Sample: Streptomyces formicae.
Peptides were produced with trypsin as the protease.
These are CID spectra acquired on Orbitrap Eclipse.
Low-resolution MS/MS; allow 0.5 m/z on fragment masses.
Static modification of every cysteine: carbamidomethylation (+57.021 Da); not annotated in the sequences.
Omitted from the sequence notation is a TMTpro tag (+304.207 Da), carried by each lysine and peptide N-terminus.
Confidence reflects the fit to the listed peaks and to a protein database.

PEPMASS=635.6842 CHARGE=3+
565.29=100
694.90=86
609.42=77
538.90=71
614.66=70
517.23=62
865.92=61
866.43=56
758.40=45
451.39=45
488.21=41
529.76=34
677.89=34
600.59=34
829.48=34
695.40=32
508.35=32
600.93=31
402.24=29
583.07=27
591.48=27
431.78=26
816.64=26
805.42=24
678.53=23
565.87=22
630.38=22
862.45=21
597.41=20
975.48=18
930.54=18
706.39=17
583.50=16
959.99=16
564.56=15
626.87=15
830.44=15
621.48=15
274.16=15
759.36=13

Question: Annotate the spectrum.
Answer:
* 274.16 = y(2)
* 402.24 = y(3)
* 517.23 = y(4)
* 630.38 = y(5)
* 758.40 = y(6)
* 829.48 = y(7)
* 930.54 = y(8)
* 600.59 = y(11)^2
* 706.39 = b(4)
* 805.42 = b(5)
* 862.45 = b(6)
* 431.78 = b(6)^2
* 975.48 = b(7)
* 488.21 = b(7)^2
* 538.90 = b(8)^2
* 694.90 = b(11)^2
* 816.64 = b(13)^2
* 865.92 = b(14)^2
* 529.76 = b(8)-H2O^2
* 565.29 = b(9)-H2O^2
* 591.48 = b(3) or y(11)-H2O^2
* 759.36 = y(6) M+1
* 830.44 = y(7) M+1

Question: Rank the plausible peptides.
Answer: SAQDVGLTAQLDQVR - 99%